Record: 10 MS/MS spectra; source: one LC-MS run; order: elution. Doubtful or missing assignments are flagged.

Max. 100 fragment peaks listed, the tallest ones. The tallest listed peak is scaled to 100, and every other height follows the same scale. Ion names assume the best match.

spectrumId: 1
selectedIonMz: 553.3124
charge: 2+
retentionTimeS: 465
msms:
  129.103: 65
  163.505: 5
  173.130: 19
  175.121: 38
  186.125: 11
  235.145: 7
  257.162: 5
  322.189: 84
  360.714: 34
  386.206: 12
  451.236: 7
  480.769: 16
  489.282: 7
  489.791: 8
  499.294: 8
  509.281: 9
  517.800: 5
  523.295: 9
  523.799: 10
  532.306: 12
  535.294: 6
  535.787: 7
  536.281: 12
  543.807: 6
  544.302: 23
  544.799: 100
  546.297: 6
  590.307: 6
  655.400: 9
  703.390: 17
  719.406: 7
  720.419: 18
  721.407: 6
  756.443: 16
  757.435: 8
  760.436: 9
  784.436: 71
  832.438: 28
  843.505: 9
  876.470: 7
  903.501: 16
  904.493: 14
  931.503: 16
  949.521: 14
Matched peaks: y1 +R = 175.121; y2 +F = 322.189; y3 +E = 451.236; y5 +IR = 720.419; y5++ = 360.714; y7++ +KE = 489.282; y8++ +G = 517.800; b3 +AGK = 257.162; b4 +E = 386.206; b5 +I = 499.294; b6 +R = 655.400; b7 +E = 784.436; b8 +F = 931.503; y4-NH3 = 590.307; y5-NH3 = 703.390; y6-NH3 = 832.438; y7-NH3++ = 480.769; y8-NH3++ = 509.281; a7 = 756.443; precursor-H2O++ = 544.302; precursor-NH3++ = 544.799; int. GK = 186.125
Match: AGKEIREFR
Match confidence: 0.99
Runners-up: none

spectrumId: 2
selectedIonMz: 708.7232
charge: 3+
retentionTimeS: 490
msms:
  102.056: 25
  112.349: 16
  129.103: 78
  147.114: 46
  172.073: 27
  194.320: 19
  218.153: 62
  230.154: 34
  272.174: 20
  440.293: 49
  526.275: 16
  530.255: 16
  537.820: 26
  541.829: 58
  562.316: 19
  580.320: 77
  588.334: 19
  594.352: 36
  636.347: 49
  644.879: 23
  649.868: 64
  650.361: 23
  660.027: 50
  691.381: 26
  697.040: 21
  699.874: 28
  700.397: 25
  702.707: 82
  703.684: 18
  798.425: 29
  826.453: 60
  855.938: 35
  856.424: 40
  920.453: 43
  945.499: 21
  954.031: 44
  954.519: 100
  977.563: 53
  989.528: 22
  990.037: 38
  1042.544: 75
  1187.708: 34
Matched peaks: y1 +K = 147.114; y2 +A = 218.153; y5 +QLE = 588.334; y8 +KTH = 954.519; y9++ +K = 541.829; b7 = 826.453; b9 +TD = 1042.544; b11++ +KK = 649.868; b12++ +T = 700.397; b16++ = 954.031; b17++ +A = 989.528; y1-H2O = 129.103; b12-H2O++ = 691.381; b16-NH3++ = 945.499; precursor-H2O+++ = 702.707; E immonium = 102.056; b17++ isotope = 990.037
Match: LREVQAETDKKTHQLEAK
Match confidence: 0.90
Runners-up: none

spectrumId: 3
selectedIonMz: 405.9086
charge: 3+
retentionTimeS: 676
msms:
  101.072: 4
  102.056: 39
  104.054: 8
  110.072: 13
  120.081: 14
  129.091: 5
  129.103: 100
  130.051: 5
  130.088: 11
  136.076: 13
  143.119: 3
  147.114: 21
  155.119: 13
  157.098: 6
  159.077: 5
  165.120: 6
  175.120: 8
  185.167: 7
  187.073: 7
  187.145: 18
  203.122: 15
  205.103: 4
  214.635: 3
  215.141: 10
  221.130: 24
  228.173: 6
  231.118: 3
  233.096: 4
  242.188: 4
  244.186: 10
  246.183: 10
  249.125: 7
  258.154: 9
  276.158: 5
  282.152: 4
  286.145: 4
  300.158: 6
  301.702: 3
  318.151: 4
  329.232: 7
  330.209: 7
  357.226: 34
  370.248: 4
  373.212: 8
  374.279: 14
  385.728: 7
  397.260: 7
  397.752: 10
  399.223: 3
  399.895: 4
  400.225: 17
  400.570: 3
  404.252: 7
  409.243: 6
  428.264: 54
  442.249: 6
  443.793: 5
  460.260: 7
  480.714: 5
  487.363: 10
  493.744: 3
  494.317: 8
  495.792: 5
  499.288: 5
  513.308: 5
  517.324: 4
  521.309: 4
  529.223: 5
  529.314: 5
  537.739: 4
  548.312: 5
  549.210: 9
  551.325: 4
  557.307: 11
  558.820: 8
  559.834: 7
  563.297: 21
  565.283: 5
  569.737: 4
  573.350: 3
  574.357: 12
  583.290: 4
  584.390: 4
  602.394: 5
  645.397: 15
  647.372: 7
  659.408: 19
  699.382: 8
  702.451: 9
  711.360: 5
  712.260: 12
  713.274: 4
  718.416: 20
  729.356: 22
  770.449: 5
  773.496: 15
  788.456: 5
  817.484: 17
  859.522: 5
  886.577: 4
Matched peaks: y1 +K = 147.114; y5 = 548.312; y6 +V = 647.372; y7 +A = 718.416; y8 +V = 817.484; y8++ = 409.243; y11++ +GEI = 558.820; b2 +VG = 157.098; b3 +E = 286.145; b4 +I = 399.223; y1-NH3 = 130.088; y10-H2O++ = 521.309; b6-H2O = 551.325; a2 = 129.103; precursor-H2O+++ = 399.895; precursor-NH3+++ = 400.225; int. GEI = 300.158; E immonium = 102.056
Match: VGEIVAVKEGSK
Match confidence: 0.90
Runners-up: none
Apparently also in the isolation window: VMTIAGLKEKK, 3+, precursor 406.58. Ions: b2 = 231.118; y3 = 404.252; y6 = 702.451; y7 = 773.496; y8 = 886.577

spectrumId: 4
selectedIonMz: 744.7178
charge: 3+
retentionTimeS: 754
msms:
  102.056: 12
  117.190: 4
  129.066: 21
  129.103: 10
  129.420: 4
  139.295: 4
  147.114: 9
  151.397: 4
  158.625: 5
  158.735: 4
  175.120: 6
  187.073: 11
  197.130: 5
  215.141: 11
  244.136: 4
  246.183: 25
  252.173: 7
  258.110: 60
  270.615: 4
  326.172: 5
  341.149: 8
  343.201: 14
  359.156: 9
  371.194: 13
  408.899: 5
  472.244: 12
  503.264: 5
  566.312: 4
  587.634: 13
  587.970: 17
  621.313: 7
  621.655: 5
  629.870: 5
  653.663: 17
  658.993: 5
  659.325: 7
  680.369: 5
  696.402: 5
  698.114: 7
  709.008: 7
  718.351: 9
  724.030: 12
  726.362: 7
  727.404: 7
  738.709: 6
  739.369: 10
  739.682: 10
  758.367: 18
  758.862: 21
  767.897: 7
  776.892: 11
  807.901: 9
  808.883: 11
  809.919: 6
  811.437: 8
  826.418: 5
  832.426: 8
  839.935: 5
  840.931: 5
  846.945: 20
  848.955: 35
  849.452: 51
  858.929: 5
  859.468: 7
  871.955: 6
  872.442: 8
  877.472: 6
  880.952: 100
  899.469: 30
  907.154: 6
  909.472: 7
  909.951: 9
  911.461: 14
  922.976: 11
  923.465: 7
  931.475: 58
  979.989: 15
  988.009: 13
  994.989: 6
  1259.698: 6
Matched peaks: y1 +K = 147.114; y2 +V = 246.183; y7 = 859.468; y13++ = 767.897; y14++ +E = 832.426; y15++ +P = 880.952; y16++ +T = 931.475; y17++ +I = 988.009; b2 +AG = 129.066; b3 +E = 258.110; b4 +I = 371.194; b5 +T = 472.244; y1-H2O = 129.103; y3-H2O = 343.201; y15-CH4SO++ = 848.955; y15-NH3++ = 872.442; precursor-H2O+++ = 738.709; E immonium = 102.056; y15-CH4SO++ isotope = 849.452
Match: AGEITPEM(ox)ETVAKRENVDVK
Match confidence: 0.99
Runners-up: none

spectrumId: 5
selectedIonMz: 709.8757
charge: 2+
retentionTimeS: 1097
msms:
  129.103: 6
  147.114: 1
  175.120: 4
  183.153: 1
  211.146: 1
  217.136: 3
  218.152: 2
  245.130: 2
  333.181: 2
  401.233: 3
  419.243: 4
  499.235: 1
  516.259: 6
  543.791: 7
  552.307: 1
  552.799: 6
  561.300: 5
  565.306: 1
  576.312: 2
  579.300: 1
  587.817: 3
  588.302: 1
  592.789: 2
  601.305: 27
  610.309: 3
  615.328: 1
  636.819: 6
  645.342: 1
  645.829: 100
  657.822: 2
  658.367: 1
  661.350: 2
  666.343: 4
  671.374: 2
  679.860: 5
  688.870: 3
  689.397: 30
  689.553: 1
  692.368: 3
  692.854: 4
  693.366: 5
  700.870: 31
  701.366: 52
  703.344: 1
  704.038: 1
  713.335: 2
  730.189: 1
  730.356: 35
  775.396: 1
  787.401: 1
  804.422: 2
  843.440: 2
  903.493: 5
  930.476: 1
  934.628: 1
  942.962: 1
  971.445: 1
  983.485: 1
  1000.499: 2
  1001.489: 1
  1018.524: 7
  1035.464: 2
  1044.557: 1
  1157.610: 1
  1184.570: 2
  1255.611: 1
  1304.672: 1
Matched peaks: y1 +K = 147.114; y2 +A = 218.152; y3 +D = 333.181; y6 +SIR = 689.397; y7 +D = 804.422; y8 +V = 903.493; y9 +D = 1018.524; b4 = 401.233; b5 +D = 516.259; b6 +V = 615.328; b7 +D = 730.356; b9 +SI = 930.476; b10++ +R = 543.791; b11++ +D = 601.305; b12++ +A = 636.819; y1-H2O = 129.103; y6-H2O = 671.374; y7-NH3 = 787.401; y9-H2O = 1000.499; y9-NH3 = 1001.489; b11-NH3 = 1184.570; b11-NH3++ = 592.789; b12-NH3 = 1255.611; precursor-H2O++ = 700.870; precursor-NH3++ = 701.366
Match: TLSVDVDSIRDAK
Match confidence: 0.40
Runners-up: TLSVVDDSIRDAK (prob. 0.35); none of these (prob. 0.25)
Two adjacent residues could be the other way round.

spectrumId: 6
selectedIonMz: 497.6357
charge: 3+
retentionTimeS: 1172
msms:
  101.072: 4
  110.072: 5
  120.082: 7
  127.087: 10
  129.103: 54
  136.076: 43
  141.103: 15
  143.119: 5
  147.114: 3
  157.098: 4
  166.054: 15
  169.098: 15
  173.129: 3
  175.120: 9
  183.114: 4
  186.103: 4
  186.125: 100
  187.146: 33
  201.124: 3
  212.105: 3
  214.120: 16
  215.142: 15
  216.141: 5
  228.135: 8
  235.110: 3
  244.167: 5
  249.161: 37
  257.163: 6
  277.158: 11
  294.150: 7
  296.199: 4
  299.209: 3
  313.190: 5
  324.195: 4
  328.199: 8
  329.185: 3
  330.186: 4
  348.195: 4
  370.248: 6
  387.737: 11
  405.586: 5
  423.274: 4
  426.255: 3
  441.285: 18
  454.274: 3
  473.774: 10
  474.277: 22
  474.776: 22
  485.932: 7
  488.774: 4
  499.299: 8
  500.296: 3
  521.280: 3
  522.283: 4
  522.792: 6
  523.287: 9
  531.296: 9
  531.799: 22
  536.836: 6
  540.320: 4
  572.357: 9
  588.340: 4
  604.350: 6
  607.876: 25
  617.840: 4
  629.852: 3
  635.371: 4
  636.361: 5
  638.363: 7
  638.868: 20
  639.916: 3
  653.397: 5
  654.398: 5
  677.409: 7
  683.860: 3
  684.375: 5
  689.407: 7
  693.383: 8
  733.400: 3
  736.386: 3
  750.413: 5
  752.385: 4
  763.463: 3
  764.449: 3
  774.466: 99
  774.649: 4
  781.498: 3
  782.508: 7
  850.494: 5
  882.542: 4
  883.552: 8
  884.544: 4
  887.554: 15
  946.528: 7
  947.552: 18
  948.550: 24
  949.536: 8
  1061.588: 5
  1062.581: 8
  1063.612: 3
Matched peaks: y1 +R = 175.120; y6 = 677.409; y7 +P = 774.466; y7++ = 387.737; y8 +I = 887.554; y10++ +GK = 536.836; y11++ +A = 572.357; y12++ +A = 607.876; y12+++ = 405.586; y13++ +Y = 689.407; b2 +LY = 277.158; b3 +A = 348.195; b6 +AGK = 604.350; b3-H2O = 330.186; a2 = 249.161; int. PGG = 212.105; int. AGK = 257.163; int. GKI = 299.209; int. AAGK = 328.199; int. AGKI = 370.248; F immonium = 120.082; Y immonium = 136.076
Match: LYAAGKIPGGFIKR
Match confidence: 0.99
Runners-up: none

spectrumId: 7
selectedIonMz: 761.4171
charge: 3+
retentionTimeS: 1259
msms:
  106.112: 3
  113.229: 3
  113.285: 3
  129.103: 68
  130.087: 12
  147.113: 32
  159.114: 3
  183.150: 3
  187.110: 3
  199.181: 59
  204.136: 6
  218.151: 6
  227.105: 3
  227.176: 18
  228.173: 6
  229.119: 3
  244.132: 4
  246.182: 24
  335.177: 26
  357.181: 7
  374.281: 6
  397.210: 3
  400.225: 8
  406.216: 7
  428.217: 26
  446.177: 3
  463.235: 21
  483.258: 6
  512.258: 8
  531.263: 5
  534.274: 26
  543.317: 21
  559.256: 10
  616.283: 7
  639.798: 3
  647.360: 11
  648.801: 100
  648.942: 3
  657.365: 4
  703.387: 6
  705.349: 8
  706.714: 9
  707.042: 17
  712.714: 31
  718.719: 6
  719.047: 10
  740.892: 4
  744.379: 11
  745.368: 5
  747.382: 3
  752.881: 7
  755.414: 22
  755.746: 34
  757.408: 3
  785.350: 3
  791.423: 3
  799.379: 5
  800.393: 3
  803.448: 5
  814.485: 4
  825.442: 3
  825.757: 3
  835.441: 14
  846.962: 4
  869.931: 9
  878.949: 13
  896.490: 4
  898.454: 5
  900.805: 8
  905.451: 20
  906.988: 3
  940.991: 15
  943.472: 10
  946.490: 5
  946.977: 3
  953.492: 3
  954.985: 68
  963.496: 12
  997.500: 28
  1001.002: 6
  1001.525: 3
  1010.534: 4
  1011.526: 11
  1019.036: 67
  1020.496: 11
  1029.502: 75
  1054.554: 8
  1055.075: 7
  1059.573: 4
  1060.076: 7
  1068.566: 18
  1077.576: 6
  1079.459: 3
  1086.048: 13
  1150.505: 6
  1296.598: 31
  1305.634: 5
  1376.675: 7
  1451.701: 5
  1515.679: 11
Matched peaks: y1 +K = 147.113; y2 +V = 246.182; y3 +K = 374.281; b8 = 799.379; b10 +VL = 1011.526; b14++ = 740.892; b16++ +EE = 869.931; b17++ +A = 905.451; b18++ +V = 954.985; b19++ +K = 1019.036; b20++ +V = 1068.566; y1-H2O = 129.103; y1-NH3 = 130.087; y2-H2O = 228.173; b20-H2O++ = 1059.573; precursor-H2O+++ = 755.414; precursor-NH3+++ = 755.746; int. QEV = 357.181; int. AQEV = 428.217; b20-H2O++ isotope = 1060.076
Match: AGGERAQEVLNQAREEAVKVK
Match confidence: 0.99
Runners-up: none

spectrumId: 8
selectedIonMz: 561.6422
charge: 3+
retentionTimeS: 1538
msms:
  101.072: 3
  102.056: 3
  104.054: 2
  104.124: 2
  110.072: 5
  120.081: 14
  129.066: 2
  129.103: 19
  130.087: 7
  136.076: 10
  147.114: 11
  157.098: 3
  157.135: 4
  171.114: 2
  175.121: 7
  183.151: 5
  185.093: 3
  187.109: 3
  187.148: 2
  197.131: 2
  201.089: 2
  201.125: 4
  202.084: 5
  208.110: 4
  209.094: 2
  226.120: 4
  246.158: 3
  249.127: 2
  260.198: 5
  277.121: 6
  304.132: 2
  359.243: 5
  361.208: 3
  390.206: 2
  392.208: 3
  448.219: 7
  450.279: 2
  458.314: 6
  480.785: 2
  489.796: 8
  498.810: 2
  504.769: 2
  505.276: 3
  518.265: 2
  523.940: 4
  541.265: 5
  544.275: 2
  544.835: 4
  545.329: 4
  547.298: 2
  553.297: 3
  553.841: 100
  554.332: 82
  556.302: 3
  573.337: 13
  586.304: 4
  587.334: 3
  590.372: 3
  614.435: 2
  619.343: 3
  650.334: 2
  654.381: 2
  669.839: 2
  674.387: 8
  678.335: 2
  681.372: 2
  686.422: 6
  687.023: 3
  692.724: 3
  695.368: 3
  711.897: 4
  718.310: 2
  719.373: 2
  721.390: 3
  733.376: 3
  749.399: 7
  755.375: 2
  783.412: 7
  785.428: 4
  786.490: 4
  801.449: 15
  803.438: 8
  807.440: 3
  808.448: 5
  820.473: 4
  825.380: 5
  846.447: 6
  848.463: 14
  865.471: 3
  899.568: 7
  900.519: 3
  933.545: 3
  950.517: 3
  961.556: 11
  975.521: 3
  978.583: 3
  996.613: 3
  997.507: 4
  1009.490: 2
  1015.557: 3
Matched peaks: y1 +R = 175.121; y2 +A = 246.158; y3 +L = 359.243; y4 +V = 458.314; y5 +D = 573.337; y6 +L = 686.422; y7 +D = 801.449; y8 +V = 900.519; y9 +D = 1015.557; b7 = 783.412; b7++ = 392.208; b9 +VD = 997.507; b13++ = 719.373; y5-NH3 = 556.302; y13-H2O++ = 711.897; b2-NH3 = 226.120; Q immonium = 101.072
Match: NKPLSQDVDLDVLAR
Match confidence: 0.90
Runners-up: none

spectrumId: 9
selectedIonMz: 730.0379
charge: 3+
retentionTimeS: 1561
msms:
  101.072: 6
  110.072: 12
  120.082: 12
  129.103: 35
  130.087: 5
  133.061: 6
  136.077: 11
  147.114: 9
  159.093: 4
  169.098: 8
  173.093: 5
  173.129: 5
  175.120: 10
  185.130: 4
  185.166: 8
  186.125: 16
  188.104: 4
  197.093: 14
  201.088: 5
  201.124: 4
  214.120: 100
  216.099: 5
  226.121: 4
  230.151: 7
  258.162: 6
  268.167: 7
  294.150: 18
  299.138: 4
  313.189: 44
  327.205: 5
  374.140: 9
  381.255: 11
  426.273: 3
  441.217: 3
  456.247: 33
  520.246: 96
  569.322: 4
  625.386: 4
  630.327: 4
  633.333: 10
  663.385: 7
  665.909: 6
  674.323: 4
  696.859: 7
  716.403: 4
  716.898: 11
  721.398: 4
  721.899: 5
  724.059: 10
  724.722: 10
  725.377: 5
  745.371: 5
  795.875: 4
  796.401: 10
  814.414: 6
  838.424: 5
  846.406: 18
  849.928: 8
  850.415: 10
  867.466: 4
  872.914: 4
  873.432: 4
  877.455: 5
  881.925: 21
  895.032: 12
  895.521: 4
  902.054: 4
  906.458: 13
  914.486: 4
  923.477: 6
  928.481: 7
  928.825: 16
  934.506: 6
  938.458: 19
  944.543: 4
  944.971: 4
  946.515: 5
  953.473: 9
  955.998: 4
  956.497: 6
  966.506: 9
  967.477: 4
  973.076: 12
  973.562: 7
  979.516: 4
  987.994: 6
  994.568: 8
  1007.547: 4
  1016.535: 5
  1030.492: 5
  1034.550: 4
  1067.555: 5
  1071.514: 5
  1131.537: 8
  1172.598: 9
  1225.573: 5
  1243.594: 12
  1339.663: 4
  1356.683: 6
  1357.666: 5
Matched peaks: y1 +K = 147.114; y2 +M(ox) = 294.150; y4 +PE = 520.246; y5 +I = 633.333; y6 +Y = 796.401; y8 +FS = 1030.492; y9 +T = 1131.537; y10++ +K = 630.327; y13++ +SED = 795.875; y14++ +T = 846.406; y15++ +A = 881.925; y16++ +I = 938.458; y17++ +V = 987.994; b2 +VN = 214.120; b3 +V = 313.189; b4 +I = 426.273; b13++ = 696.859; y1-H2O = 129.103; y1-NH3 = 130.087; y2-CH4SO = 230.151; y4-CH4SO = 456.247; y15-H2O++ = 872.914; y16-CH4SO++ = 906.458; y17-CH4SO++ = 955.998; b2-NH3 = 197.093; a2 = 186.125; int. AT = 173.093; int. IA = 185.130; int. NVI = 327.205; int. PEM(ox) = 374.140; F immonium = 120.082; Y immonium = 136.077; y17-CH4SO++ isotope = 956.497
Match: VNVIATSEDKTFSYIPEM(ox)K
Match confidence: 0.99
Runners-up: none

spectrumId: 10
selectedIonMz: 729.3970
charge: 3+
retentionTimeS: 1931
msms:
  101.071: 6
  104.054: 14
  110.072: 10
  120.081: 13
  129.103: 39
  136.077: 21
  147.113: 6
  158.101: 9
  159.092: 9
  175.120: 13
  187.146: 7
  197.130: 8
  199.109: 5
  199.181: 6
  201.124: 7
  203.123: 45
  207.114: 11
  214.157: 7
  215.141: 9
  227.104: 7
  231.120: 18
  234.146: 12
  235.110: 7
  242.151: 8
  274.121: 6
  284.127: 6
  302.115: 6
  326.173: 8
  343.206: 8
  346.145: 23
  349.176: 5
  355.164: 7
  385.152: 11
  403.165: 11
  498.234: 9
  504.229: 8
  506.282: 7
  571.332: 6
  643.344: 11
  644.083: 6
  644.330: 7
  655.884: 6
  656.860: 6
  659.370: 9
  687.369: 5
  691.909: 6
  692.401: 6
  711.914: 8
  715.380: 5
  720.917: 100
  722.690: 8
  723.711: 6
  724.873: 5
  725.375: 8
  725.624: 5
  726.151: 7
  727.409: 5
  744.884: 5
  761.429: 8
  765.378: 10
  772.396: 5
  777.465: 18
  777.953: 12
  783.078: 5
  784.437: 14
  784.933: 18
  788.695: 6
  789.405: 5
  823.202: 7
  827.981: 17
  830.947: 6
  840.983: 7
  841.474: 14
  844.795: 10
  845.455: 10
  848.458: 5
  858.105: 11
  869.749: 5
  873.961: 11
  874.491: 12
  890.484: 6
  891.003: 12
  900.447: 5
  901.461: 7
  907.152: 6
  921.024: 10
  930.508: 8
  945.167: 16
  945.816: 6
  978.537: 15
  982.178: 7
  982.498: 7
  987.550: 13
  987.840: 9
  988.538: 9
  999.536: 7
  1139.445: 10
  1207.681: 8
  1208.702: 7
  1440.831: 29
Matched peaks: y1 +K = 147.113; y2 +S = 234.146; y3 +D = 349.176; y7 = 761.429; y14 = 1440.831; y14++ = 720.917; y15++ +I = 777.465; y16++ +T = 827.981; y17++ +W = 921.024; y18++ +D = 978.537; b2 +MV = 231.120; b3 +D = 346.145; b8 = 900.447; y1-H2O = 129.103; y14-H2O++ = 711.914; a2 = 203.123; precursor-NH3+++ = 723.711; int. PGE = 284.127; int. PGEA = 355.164; int. DWT-H2O = 385.152; int. DWT = 403.165; M immonium = 104.054; W immonium = 159.092
Match: MVDWTIPGEAVILGRAKDSK
Match confidence: 0.90
Runners-up: none

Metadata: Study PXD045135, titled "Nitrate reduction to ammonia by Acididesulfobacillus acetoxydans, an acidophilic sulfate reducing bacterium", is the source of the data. The specimen is from Acididesulfobacillus acetoxydans. Proteins were digested with trypsin. How were the spectra acquired? On Orbitrap Exploris 480, using HCD.